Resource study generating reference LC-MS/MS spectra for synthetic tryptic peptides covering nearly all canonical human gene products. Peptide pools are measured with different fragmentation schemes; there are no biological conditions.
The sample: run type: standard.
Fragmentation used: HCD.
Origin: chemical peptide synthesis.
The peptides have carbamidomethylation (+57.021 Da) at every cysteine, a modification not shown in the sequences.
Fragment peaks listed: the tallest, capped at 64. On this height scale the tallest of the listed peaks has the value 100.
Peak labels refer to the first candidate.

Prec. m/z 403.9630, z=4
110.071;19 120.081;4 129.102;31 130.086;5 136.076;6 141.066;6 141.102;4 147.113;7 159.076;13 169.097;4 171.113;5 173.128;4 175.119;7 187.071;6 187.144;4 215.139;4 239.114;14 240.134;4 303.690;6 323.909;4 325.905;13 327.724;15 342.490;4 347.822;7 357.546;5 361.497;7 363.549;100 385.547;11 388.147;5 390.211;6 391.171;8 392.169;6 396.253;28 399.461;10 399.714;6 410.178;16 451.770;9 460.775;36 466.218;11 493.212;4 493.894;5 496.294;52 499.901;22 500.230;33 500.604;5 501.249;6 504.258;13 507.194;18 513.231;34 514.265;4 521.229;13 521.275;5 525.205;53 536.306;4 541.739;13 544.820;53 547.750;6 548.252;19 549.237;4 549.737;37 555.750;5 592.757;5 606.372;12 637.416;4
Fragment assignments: y9+++ (363.549), y9++ (544.820), b6 (525.205), y8++ (496.294), y7++ (460.775), y6++ (396.253), immonium H (110.071), b6-H2O (507.194), b5 (410.178), y5++ (327.724), b2 (239.114), TG internal (159.076), p-H2O++++ (399.461), y7-H2O++ (451.770), y1 (175.119), TG-H2O internal (141.066), b5-H2O (392.169), p-H2O++++ 13C (399.714), y9-NH3++ (536.306), y5-NH3 (637.416), PA internal (169.097), PA-CO internal (141.102)
Possible peptides:
1. HTGGGDPAEHPLLRR	very strong, 99%
Theoretical neutral mass: 1611.8230 Da
Intensity explained: 54%
Cleavages seen: 8 of 14